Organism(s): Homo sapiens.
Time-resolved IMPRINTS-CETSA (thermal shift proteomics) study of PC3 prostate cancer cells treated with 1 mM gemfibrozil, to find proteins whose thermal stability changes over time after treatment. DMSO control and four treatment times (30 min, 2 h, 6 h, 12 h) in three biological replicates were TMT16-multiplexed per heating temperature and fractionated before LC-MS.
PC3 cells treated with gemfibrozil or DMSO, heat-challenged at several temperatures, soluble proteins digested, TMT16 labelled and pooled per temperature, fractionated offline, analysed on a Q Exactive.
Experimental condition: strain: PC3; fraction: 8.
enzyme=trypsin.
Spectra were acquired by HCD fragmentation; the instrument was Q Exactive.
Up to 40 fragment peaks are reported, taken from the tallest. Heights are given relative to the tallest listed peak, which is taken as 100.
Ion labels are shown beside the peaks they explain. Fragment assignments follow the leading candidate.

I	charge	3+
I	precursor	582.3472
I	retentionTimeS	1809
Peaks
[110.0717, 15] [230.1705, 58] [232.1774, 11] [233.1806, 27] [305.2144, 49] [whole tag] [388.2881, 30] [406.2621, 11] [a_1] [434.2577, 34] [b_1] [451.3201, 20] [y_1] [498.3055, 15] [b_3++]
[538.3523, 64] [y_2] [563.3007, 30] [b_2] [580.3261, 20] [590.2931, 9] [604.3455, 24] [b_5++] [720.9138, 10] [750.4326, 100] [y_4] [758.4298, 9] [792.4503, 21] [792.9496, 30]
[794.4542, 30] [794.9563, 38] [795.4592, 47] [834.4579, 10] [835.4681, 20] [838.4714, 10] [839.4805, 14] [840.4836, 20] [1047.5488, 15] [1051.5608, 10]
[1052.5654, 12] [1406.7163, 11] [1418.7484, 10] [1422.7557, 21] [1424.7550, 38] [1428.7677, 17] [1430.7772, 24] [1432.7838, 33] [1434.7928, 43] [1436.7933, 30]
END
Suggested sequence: [+304.2071]-EEK[+304.2071]PDSK[+304.2071]
Probability correct: 0.99
Modified residues: a TMTpro tag on the N-terminus, a TMTpro tag on K3 and a TMTpro tag on K7
Formula: C58[13C]21H132N12[15N]6O24
Calculated mass: 1744.0189 Da
Error: +0.5 ppm
Intensity explained: 33%
Cleavages seen: 5 of 6
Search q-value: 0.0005